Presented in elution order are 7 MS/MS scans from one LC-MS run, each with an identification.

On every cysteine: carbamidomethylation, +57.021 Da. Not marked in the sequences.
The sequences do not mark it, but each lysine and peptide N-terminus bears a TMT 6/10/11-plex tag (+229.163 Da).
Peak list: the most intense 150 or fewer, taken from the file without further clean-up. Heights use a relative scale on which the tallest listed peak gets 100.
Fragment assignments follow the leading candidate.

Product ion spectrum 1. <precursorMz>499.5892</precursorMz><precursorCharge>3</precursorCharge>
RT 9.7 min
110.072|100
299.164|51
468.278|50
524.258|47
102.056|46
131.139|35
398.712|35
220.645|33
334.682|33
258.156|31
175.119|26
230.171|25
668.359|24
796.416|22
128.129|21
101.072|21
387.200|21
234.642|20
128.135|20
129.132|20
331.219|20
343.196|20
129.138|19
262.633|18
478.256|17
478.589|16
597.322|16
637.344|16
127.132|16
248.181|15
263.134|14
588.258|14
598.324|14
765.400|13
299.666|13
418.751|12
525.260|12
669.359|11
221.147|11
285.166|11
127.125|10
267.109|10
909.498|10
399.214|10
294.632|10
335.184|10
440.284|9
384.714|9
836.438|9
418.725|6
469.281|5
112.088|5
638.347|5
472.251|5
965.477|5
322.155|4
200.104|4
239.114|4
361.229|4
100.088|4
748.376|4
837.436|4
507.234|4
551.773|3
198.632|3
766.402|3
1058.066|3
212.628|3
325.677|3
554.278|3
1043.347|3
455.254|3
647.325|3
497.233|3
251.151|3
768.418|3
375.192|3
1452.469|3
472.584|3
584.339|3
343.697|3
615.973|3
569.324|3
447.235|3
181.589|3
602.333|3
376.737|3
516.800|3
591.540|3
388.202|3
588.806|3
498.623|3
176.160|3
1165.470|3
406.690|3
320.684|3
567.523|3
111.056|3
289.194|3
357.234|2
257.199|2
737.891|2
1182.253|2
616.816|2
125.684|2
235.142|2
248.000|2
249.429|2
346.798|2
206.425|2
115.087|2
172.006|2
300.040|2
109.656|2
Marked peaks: 175.119 [y(1)+ +R]; 322.155 [y(2)+ +M(ox)]; 588.258 [y(4)+ +HE]; 294.632 [y(4)++]; 331.219 [b(1)+ +T]; 468.278 [b(2)+ +H]; 234.642 [b(2)++]; 597.322 [b(3)+ +E]; 299.164 [b(3)++]; 668.359 [b(4)+ +A]; 334.682 [b(4)++]; 796.416 [b(5)+ +Q]; 398.712 [b(5)++]; 909.498 [b(6)+ +I]; 455.254 [b(6)++]; 258.156 [y(2)-CH4SO+]; 387.200 [y(3)-CH4SO+]; 524.258 [y(4)-CH4SO+]; 262.633 [y(4)-CH4SO++]; 637.344 [y(5)-CH4SO+]; 765.400 [y(6)-CH4SO+]; 406.690 [y(6)-NH3++]; 836.438 [y(7)-CH4SO+]; 965.477 [y(8)-CH4SO+]; 325.677 [b(4)-H2O++]; 440.284 [a(2)+]; 569.324 [a(3)+]; 768.418 [a(5)+]; 478.256 [precursor-CH4SO+++]; 200.104 [int AQ]; 239.114 [int HE-CO]; 251.151 [int IH]; 267.109 [int HE]; 101.072 [imm. Q]; 102.056 [imm. E]; 110.072 [imm. H]; 112.088 [imm. R-NH3]; 230.171 [intact tag]; 127.125 [tag reporter]; 127.132 [tag reporter]; 128.129 [tag reporter]; 128.135 [tag reporter]; 129.132 [tag reporter]; 129.138 [tag reporter]; 131.139 [tag reporter]; 235.142 [b(2)++ M+1]; 299.666 [b(3)++ M+1]; 335.184 [b(4)++ M+1]; 388.202 [y(3)-CH4SO+ M+1]; 399.214 [b(5)++ M+1]; 469.281 [b(2)+ M+1]; 478.589 [precursor-CH4SO+++ M+1]; 525.260 [y(4)-CH4SO+ M+1]; 638.347 [y(5)-CH4SO+ M+1]; 669.359 [b(4)+ M+1]; 766.402 [y(6)-CH4SO+ M+1]; 837.436 [y(7)-CH4SO+ M+1]
Putative IDs:
* THEAQIHEM(ox)R (very high, 99%)

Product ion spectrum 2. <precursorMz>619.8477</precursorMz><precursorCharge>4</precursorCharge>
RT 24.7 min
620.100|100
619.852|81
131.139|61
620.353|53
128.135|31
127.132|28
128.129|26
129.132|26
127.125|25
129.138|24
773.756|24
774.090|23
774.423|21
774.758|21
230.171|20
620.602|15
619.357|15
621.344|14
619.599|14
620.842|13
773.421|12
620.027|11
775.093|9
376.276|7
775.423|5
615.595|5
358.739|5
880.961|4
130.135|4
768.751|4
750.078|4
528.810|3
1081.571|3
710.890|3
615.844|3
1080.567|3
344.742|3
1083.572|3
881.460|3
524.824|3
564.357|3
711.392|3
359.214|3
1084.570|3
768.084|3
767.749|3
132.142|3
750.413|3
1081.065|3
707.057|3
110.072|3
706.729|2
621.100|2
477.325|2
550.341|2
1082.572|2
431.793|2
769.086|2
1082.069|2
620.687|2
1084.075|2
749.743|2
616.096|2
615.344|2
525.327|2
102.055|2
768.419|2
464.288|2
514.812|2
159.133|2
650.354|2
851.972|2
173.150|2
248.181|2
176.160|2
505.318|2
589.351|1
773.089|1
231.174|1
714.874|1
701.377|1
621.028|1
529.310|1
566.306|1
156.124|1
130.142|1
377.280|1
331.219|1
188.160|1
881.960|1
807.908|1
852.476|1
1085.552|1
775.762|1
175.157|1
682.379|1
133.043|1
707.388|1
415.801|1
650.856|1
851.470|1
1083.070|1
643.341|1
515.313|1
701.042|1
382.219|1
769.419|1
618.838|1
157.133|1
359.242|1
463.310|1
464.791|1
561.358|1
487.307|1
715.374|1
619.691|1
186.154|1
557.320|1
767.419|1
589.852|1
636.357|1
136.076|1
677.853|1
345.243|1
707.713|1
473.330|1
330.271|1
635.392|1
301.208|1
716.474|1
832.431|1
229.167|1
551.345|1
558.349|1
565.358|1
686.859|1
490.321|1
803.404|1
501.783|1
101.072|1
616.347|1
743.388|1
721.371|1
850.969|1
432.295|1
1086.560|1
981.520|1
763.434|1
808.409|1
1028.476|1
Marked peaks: 376.276 [y(1)+ +K]; 505.318 [y(2)+ +E]; 431.793 [y(3)++ +K]; 524.824 [y(5)++ +GE]; 589.351 [y(6)++ +E]; 682.379 [y(8)++ +GE]; 710.890 [y(9)++ +G]; 832.431 [y(11)++ +NE]; 880.961 [y(12)++ +P]; 706.729 [y(13)+++ +K]; 359.214 [b(1)+ +E]; 716.474 [b(2)+ +K]; 358.739 [b(2)++]; 464.288 [b(4)++ +PN]; 528.810 [b(5)++ +E]; 557.320 [b(6)++ +G]; 650.354 [b(8)++ +GE]; 714.874 [b(9)++ +E]; 743.388 [b(10)++ +G]; 807.908 [b(11)++ +E]; 701.042 [b(13)+++ +KE]; 487.307 [y(2)-H2O+]; 331.219 [a(1)+]; 615.344 [precursor-H2O++++]; 615.595 [precursor-NH3++++]; 619.852 [precursor++++]; 102.055 [imm. E]; 230.171 [intact tag]; 127.125 [tag reporter]; 127.132 [tag reporter]; 128.129 [tag reporter]; 128.135 [tag reporter]; 129.132 [tag reporter]; 129.138 [tag reporter]; 130.135 [tag reporter]; 130.142 [tag reporter]; 131.139 [tag reporter]; 132.142 [tag reporter M+1]; 231.174 [intact tag M+1]; 359.242 [b(2)++ M+1]; 377.280 [y(1)+ M+1]; 432.295 [y(3)++ M+1]; 464.791 [b(4)++ M+1]; 525.327 [y(5)++ M+1]; 529.310 [b(5)++ M+1]; 589.852 [y(6)++ M+1]; 615.844 [precursor-NH3++++ M+1]; 616.096 [precursor-NH3++++ M+2]; 616.347 [precursor-NH3++++ M+3]; 620.100 [precursor++++ M+1]; 620.353 [precursor++++ M+2]; 620.602 [precursor++++ M+3]; 650.856 [b(8)++ M+1]; 701.377 [b(13)+++ M+1]; 707.057 [y(13)+++ M+1]; 707.388 [y(13)+++ M+2]; 711.392 [y(9)++ M+1]; 715.374 [b(9)++ M+1]; 808.409 [b(11)++ M+1]; 881.460 [y(12)++ M+1]; 881.960 [y(12)++ M+2]
Putative IDs:
* EKPNEGGEEGEKEK (very high, 99%)

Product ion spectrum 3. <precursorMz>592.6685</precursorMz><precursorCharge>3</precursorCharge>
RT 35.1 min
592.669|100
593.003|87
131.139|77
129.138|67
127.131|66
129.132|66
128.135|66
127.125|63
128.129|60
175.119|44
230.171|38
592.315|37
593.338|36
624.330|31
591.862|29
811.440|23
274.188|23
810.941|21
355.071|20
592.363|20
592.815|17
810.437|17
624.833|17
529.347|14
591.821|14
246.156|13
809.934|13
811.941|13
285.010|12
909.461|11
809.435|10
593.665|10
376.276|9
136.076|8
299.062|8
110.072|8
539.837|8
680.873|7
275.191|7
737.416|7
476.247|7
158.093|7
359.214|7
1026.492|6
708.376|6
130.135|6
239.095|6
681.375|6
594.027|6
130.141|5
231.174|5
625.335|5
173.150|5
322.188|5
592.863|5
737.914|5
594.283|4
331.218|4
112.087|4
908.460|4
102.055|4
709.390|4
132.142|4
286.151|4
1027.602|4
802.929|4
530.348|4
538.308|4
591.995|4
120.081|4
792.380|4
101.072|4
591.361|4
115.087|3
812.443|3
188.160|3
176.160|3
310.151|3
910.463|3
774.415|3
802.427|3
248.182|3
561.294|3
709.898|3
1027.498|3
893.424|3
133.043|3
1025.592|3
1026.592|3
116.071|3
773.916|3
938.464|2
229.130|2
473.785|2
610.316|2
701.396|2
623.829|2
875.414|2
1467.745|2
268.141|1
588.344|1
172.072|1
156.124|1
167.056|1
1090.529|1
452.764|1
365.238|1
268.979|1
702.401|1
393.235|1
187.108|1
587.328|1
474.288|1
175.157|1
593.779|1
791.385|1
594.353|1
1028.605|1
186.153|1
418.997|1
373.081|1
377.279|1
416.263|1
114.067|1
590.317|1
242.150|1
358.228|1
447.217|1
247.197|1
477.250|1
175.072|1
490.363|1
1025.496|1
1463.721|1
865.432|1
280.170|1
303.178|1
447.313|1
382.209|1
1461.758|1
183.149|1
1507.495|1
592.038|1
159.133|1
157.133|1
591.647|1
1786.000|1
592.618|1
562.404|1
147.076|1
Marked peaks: 175.119 [y(1)+ +R]; 303.178 [y(2)+ +Q]; 416.263 [y(3)+ +L]; 529.347 [y(4)+ +I]; 701.396 [y(6)+ +GD]; 594.353 [y(8)++ +KE]; 359.214 [b(1)+ +E]; 473.785 [b(4)++ +TEK]; 538.308 [b(5)++ +E]; 624.330 [b(7)++ +GD]; 680.873 [b(8)++ +I]; 737.416 [b(9)++ +L]; 158.093 [y(1)-NH3+]; 286.151 [y(2)-NH3+]; 331.218 [a(1)+]; 592.669 [precursor+++]; 101.072 [imm. Q]; 102.055 [imm. E]; 112.087 [imm. R-NH3]; 230.171 [intact tag]; 127.125 [tag reporter]; 127.131 [tag reporter]; 128.129 [tag reporter]; 128.135 [tag reporter]; 129.132 [tag reporter]; 129.138 [tag reporter]; 130.135 [tag reporter]; 130.141 [tag reporter]; 131.139 [tag reporter]; 132.142 [tag reporter M+1]; 231.174 [intact tag M+1]; 474.288 [b(4)++ M+1]; 530.348 [y(4)+ M+1]; 593.003 [precursor+++ M+1]; 593.338 [precursor+++ M+2]; 624.833 [b(7)++ M+1]; 625.335 [b(7)++ M+2]; 681.375 [b(8)++ M+1]; 702.401 [y(6)+ M+1]; 737.914 [b(9)++ M+1]
Putative IDs:
* ETEKEGDILQR (very high, 99%)

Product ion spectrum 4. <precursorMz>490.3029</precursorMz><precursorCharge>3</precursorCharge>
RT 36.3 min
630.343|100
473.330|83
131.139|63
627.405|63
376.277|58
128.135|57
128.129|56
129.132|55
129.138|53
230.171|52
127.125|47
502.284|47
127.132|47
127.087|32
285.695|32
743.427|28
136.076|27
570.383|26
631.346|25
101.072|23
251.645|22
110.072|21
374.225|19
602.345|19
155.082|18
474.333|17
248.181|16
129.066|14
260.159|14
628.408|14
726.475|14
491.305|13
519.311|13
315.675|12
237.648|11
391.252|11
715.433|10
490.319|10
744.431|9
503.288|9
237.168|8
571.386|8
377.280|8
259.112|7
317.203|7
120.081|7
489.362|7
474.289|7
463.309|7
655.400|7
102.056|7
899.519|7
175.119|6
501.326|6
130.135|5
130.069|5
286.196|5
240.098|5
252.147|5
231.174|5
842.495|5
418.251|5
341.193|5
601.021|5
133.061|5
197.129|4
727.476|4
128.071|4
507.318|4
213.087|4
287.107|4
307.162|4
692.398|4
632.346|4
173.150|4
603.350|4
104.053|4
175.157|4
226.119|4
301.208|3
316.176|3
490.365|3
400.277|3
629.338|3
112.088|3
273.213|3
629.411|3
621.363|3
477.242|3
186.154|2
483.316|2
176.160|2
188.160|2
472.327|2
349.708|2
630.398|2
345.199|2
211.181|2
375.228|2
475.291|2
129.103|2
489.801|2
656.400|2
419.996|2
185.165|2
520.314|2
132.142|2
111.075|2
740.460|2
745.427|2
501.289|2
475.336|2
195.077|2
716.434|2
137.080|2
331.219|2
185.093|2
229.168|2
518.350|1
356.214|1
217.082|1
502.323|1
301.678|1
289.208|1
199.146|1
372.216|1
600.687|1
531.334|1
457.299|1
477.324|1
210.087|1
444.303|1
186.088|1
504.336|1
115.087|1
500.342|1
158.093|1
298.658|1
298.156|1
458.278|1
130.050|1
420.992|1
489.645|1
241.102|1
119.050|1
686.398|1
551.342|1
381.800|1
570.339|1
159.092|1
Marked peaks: 376.277 [y(1)+ +K]; 473.330 [y(2)+ +P]; 237.168 [y(2)++]; 570.383 [y(3)+ +P]; 285.695 [y(3)++]; 627.405 [y(4)+ +G]; 726.475 [y(5)+ +V]; 317.203 [b(1)+ +S]; 374.225 [b(2)+ +G]; 502.284 [b(3)+ +Q]; 630.343 [b(4)+ +Q]; 743.427 [b(5)+ +I]; 842.495 [b(6)+ +V]; 899.519 [b(7)+ +G]; 356.214 [b(2)-H2O+]; 289.208 [a(1)+]; 474.289 [a(3)+]; 602.345 [a(4)+]; 715.433 [a(5)+]; 127.087 [int GP-CO]; 155.082 [int GP]; 158.093 [int GQ-CO]; 186.088 [int GQ]; 101.072 [imm. Q]; 230.171 [intact tag]; 127.125 [tag reporter]; 127.132 [tag reporter]; 128.129 [tag reporter]; 128.135 [tag reporter]; 129.132 [tag reporter]; 129.138 [tag reporter]; 130.135 [tag reporter]; 131.139 [tag reporter]; 132.142 [tag reporter M+1]; 231.174 [intact tag M+1]; 286.196 [y(3)++ M+1]; 375.228 [b(2)+ M+1]; 377.280 [y(1)+ M+1]; 474.333 [y(2)+ M+1]; 475.291 [a(3)+ M+1]; 475.336 [y(2)+ M+2]; 503.288 [b(3)+ M+1]; 571.386 [y(3)+ M+1]; 603.350 [a(4)+ M+1]; 628.408 [y(4)+ M+1]; 629.411 [y(4)+ M+2]; 631.346 [b(4)+ M+1]; 632.346 [b(4)+ M+2]; 716.434 [a(5)+ M+1]; 727.476 [y(5)+ M+1]; 744.431 [b(5)+ M+1]; 745.427 [b(5)+ M+2]
Putative IDs:
* SGQQIVGPPK (very high, 99%)

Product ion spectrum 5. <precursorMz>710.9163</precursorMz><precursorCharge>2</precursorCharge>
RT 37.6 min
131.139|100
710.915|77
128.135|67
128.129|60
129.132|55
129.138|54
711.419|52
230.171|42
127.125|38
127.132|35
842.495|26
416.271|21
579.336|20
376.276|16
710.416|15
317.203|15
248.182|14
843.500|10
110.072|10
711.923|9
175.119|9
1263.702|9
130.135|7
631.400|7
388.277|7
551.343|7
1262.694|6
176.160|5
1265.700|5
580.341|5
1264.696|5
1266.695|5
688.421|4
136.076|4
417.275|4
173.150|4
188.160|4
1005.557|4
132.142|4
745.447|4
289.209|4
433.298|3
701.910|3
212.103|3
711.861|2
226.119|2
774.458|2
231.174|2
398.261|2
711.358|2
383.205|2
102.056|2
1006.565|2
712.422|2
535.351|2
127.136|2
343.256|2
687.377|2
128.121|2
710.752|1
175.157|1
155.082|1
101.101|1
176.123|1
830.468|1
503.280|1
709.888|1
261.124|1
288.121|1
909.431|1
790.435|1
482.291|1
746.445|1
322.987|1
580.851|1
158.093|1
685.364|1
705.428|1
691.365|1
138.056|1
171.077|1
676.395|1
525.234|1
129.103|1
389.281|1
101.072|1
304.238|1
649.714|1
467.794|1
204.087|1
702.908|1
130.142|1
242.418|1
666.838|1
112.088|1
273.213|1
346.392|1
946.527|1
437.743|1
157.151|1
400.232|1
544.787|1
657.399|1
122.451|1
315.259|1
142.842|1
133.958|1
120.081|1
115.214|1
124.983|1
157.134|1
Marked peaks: 376.276 [y(1)+ +K]; 631.400 [y(4)+ +PGT]; 688.421 [y(5)+ +G]; 745.447 [y(6)+ +G]; 842.495 [y(7)+ +P]; 1005.557 [y(8)+ +Y]; 503.280 [y(8)++]; 317.203 [b(1)+ +S]; 416.271 [b(2)+ +V]; 579.336 [b(3)+ +Y]; 676.395 [b(4)+ +P]; 790.435 [b(6)+ +GG]; 398.261 [b(2)-H2O+]; 289.209 [a(1)+]; 388.277 [a(2)+]; 551.343 [a(3)+]; 701.910 [precursor-H2O++]; 710.915 [precursor++]; 155.082 [int PG]; 212.103 [int PGG]; 261.124 [int YP]; 136.076 [imm. Y]; 230.171 [intact tag]; 127.125 [tag reporter]; 127.132 [tag reporter]; 127.136 [tag reporter]; 128.121 [tag reporter]; 128.129 [tag reporter]; 128.135 [tag reporter]; 129.132 [tag reporter]; 129.138 [tag reporter]; 130.135 [tag reporter]; 130.142 [tag reporter]; 131.139 [tag reporter]; 132.142 [tag reporter M+1]; 231.174 [intact tag M+1]; 389.281 [a(2)+ M+1]; 417.275 [b(2)+ M+1]; 580.341 [b(3)+ M+1]; 711.419 [precursor++ M+1]; 711.923 [precursor++ M+2]; 712.422 [precursor++ M+3]; 746.445 [y(6)+ M+1]; 843.500 [y(7)+ M+1]; 1006.565 [y(8)+ M+1]
Putative IDs:
* SVYPGGPGTK (very high, 98%)

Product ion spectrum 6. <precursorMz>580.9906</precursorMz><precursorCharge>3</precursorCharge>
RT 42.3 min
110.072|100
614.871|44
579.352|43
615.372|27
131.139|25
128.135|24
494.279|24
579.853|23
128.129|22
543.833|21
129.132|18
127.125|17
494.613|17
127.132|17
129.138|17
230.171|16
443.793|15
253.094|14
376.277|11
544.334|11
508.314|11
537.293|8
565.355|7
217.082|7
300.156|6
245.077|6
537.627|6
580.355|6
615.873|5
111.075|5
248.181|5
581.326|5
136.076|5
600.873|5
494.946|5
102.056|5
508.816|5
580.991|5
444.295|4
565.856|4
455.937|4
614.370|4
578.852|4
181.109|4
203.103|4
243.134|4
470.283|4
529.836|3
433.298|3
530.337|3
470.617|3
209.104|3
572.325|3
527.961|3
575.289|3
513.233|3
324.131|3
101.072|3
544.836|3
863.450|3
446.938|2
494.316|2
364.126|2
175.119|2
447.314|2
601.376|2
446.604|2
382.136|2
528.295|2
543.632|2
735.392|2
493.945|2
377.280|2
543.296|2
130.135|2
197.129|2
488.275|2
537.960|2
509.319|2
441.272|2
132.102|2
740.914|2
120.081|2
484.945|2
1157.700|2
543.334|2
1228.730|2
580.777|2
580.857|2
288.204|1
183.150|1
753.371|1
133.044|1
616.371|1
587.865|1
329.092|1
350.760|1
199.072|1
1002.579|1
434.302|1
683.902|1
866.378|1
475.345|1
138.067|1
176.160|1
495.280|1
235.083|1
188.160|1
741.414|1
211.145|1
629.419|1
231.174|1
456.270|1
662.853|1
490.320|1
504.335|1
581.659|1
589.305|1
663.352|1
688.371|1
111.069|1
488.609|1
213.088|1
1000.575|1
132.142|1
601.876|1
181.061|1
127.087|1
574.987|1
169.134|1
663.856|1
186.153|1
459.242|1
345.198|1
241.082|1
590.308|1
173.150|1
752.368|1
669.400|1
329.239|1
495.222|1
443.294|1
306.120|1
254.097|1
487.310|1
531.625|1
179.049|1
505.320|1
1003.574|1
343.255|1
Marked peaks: 132.102 [y(1)+ +L]; 513.233 [y(4)+ +HDE]; 343.255 [b(1)+ +L]; 350.760 [b(2)++ +K]; 443.793 [b(4)++ +AD]; 508.314 [b(5)++ +E]; 543.833 [b(6)++ +A]; 1157.700 [b(7)+ +A]; 579.352 [b(7)++]; 1228.730 [b(8)+ +A]; 614.871 [b(8)++]; 740.914 [b(10)++ +HD]; 243.134 [y(2)-H2O+]; 495.222 [y(4)-H2O+]; 574.987 [precursor-H2O+++]; 580.991 [precursor+++]; 181.109 [int AH-CO]; 209.104 [int AH]; 217.082 [int DE-CO]; 245.077 [int DE]; 253.094 [int HD]; 324.131 [int AHD]; 364.126 [int HDE-H2O]; 382.136 [int HDE]; 544.334 [int KAD]; 102.056 [imm. E]; 110.072 [imm. H]; 230.171 [intact tag]; 127.125 [tag reporter]; 127.132 [tag reporter]; 128.129 [tag reporter]; 128.135 [tag reporter]; 129.132 [tag reporter]; 129.138 [tag reporter]; 130.135 [tag reporter]; 131.139 [tag reporter]; 111.075 [imm. H M+1]; 132.142 [tag reporter M+1]; 231.174 [intact tag M+1]; 254.097 [int HD M+1]; 444.295 [b(4)++ M+1]; 508.816 [b(5)++ M+1]; 509.319 [b(5)++ M+2]; 579.853 [b(7)++ M+1]; 580.355 [b(7)++ M+2]; 580.857 [b(7)++ M+3]; 581.326 [precursor+++ M+1]; 581.659 [precursor+++ M+2]; 615.372 [b(8)++ M+1]; 615.873 [b(8)++ M+2]; 616.371 [b(8)++ M+3]; 741.414 [b(10)++ M+1]
Putative IDs:
* LKADEAAAHDEL (very high, 99%)

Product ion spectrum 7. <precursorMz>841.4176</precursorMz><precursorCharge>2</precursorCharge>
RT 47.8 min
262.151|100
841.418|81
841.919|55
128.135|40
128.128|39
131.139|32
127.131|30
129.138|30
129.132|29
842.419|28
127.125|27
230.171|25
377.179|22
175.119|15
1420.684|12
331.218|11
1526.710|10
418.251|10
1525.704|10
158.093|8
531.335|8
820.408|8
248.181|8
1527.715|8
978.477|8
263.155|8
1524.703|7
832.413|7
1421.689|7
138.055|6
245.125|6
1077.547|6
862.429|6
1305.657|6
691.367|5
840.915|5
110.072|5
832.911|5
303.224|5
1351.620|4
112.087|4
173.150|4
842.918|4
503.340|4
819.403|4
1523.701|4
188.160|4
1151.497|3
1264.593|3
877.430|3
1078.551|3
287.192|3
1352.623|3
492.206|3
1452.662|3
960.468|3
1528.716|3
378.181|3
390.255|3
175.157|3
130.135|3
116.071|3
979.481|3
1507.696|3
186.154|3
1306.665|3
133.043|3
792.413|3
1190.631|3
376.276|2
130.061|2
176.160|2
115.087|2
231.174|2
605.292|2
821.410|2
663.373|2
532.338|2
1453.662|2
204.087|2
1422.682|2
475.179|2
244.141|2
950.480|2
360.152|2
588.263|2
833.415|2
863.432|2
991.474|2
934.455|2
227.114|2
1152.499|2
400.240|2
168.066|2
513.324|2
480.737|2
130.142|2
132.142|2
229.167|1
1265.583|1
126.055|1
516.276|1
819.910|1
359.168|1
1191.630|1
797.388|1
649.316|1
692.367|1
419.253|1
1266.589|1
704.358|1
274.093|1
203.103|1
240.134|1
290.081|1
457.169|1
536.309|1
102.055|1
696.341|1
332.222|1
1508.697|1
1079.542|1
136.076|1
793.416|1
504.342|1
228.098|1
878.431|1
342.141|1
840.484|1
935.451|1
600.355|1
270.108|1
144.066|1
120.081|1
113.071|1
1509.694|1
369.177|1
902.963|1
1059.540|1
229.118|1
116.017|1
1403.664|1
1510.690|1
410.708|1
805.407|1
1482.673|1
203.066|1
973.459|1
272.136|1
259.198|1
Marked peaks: 175.119 [y(1)+ +R]; 262.151 [y(2)+ +S]; 377.179 [y(3)+ +D]; 492.206 [y(4)+ +D]; 605.292 [y(5)+ +L]; 704.358 [y(6)+ +V]; 805.407 [y(7)+ +T]; 862.429 [y(8)+ +G]; 991.474 [y(9)+ +E]; 1151.497 [y(10)+ +C]; 1264.593 [y(11)+ +L]; 1351.620 [y(12)+ +S]; 331.218 [b(1)+ +T]; 418.251 [b(2)+ +S]; 531.335 [b(3)+ +L]; 691.367 [b(4)+ +C]; 820.408 [b(5)+ +E]; 877.430 [b(6)+ +G]; 978.477 [b(7)+ +T]; 1077.547 [b(8)+ +V]; 1190.631 [b(9)+ +L]; 1305.657 [b(10)+ +D]; 1420.684 [b(11)+ +D]; 158.093 [y(1)-NH3+]; 244.141 [y(2)-H2O+]; 245.125 [y(2)-NH3+]; 359.168 [y(3)-H2O+]; 360.152 [y(3)-NH3+]; 475.179 [y(4)-NH3+]; 588.263 [y(5)-NH3+]; 973.459 [y(9)-H2O+]; 400.240 [b(2)-H2O+]; 513.324 [b(3)-H2O+]; 960.468 [b(7)-H2O+]; 1059.540 [b(8)-H2O+]; 303.224 [a(1)+]; 390.255 [a(2)+]; 503.340 [a(3)+]; 663.373 [a(4)+]; 792.413 [a(5)+]; 950.480 [a(7)+]; 832.413 [precursor-H2O++]; 841.418 [precursor++]; 203.066 [int DS]; 229.118 [int LD]; 290.081 [int CE]; 102.055 [imm. E]; 112.087 [imm. R-NH3]; 133.043 [imm. C(cam)]; 230.171 [intact tag]; 127.125 [tag reporter]; 127.131 [tag reporter]; 128.128 [tag reporter]; 128.135 [tag reporter]; 129.132 [tag reporter]; 129.138 [tag reporter]; 130.135 [tag reporter]; 130.142 [tag reporter]; 131.139 [tag reporter]; 132.142 [tag reporter M+1]; 231.174 [intact tag M+1]; 263.155 [y(2)+ M+1]; 332.222 [b(1)+ M+1]; 378.181 [y(3)+ M+1]; 419.253 [b(2)+ M+1]; 504.342 [a(3)+ M+1]; 532.338 [b(3)+ M+1]; 692.367 [b(4)+ M+1]; 793.416 [a(5)+ M+1]; 821.410 [b(5)+ M+1]; 832.911 [precursor-H2O++ M+1]; 833.415 [precursor-H2O++ M+2]; 841.919 [precursor++ M+1]; 842.419 [precursor++ M+2]; 842.918 [precursor++ M+3]; 863.432 [y(8)+ M+1]; 878.431 [b(6)+ M+1]; 979.481 [b(7)+ M+1]; 1078.551 [b(8)+ M+1]; 1152.499 [y(10)+ M+1]; 1191.630 [b(9)+ M+1]; 1306.665 [b(10)+ M+1]; 1352.623 [y(12)+ M+1]; 1421.689 [b(11)+ M+1]; 1422.682 [b(11)+ M+2]
Putative IDs:
* TSLCEGTVLDDSR (very high, 99%)

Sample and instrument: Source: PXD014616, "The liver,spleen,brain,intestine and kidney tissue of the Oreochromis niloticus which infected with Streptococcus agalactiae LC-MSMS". The sample is from Oreochromis niloticus niloticus. Experimental condition: fraction: 5. Digest: trypsin. The peptide ions were fragmented by HCD; the mass spectrometer was Q Exactive.